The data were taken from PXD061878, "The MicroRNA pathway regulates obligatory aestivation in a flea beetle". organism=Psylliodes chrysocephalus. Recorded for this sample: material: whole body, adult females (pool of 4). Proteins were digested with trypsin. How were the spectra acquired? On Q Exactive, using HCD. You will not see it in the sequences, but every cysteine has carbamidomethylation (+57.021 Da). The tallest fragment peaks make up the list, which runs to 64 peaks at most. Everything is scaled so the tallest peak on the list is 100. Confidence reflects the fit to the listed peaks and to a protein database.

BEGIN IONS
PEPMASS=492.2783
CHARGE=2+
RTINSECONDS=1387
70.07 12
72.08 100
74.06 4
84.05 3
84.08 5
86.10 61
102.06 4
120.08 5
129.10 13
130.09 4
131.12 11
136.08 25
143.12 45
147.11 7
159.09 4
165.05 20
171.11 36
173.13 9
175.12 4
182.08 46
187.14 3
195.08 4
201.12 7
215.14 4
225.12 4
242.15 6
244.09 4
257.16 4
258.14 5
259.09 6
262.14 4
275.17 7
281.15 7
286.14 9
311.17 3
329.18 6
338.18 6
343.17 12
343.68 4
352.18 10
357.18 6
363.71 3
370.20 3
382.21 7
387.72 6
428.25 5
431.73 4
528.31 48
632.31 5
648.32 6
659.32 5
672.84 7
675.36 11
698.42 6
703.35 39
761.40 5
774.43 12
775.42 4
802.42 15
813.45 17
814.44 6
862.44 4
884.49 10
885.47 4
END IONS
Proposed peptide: VADGLPGVQK [0.99]
Modified residues: none
Precursor error: -2.7 ppm
Intensity explained: 53%
Cleavages seen: 6 of 9
Protein match: Vinculin (PSYICH_LOCUS3225, A0A9P0G8R2)
Position in protein: 421-430
Taxon: Psylliodes chrysocephalus
Order not shown by the fragments: G4-L5, P6-V8
Annotation: 70.07 Imm-P, 72.08 Imm-V, 84.05 Imm-Q-NH3, 84.08 Imm-K-NH3, 86.10 Imm-L/I, 129.10 y1-H2O, 130.09 y1-NH3, 143.12 a2, 147.11 y1, 171.11 b2, 244.09 int(ADG), 257.16 y2-H2O, 258.14 a3, 275.17 y2, 286.14 b3, 357.18 int(ADGL), 382.21 int(PGVQ), 528.31 y5, 698.42 y7, 813.45 y8, 884.49 y9